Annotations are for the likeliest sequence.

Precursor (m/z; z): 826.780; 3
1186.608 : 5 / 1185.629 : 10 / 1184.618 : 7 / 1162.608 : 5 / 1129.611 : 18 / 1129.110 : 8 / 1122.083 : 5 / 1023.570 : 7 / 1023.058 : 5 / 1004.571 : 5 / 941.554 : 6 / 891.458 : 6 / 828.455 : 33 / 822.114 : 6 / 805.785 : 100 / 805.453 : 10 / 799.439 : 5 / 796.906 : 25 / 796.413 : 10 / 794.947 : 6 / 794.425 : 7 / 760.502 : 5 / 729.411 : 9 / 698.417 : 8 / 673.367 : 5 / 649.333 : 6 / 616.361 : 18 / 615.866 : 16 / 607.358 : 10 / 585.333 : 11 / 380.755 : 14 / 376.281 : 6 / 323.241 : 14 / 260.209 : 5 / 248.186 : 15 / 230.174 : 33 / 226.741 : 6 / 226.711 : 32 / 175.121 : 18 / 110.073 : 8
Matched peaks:
y1 175.12
y3++ 323.24
y4 760.50
y4++ 380.76
y8++ 615.87
y15++ 1023.06
b4 649.33
b6 891.46
y8-NH3++ 607.36
b4-CH4SO 585.33
b5-CH4SO 698.42
b9-CH4SO 1184.62
parent-CH4SO+++ 805.45
intact tag 230.17
y8++ iso1 616.36
y15++ iso1 1023.57
b9-CH4SO iso1 1185.63
Suggested sequence: (tmt)-GM(ox)SQLELEDQVQDDLK(tmt)R (0.99)
Modifications: a TMT 6/10/11-plex tag on the N-terminus, oxidation on M2 and a TMT 6/10/11-plex tag on K16; Molecular formula: C98[13C]8H178N26[15N]2O37S; Calculated monoisotopic mass: 2477.2837 Da; Intensity explained: 37%; Backbone bonds with an ion: 7 of 16; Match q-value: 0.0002; Neutral mass: 2477.318 Da

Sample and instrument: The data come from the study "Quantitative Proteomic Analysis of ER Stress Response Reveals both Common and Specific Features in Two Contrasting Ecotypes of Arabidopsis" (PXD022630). The sample is from Arabidopsis thaliana. Whole 9-day-old seedlings treated 12 h with 5 µg/mL tunicamycin or untreated; urea lysis, TCA precipitation, trypsin digestion, TMT labelling, high-pH reverse-phase fractionation, nanoLC-MS/MS on Q Exactive Plus. Sample conditions: material: whole seedlings. Digested with trypsin. MS2 fragmentation method: HCD.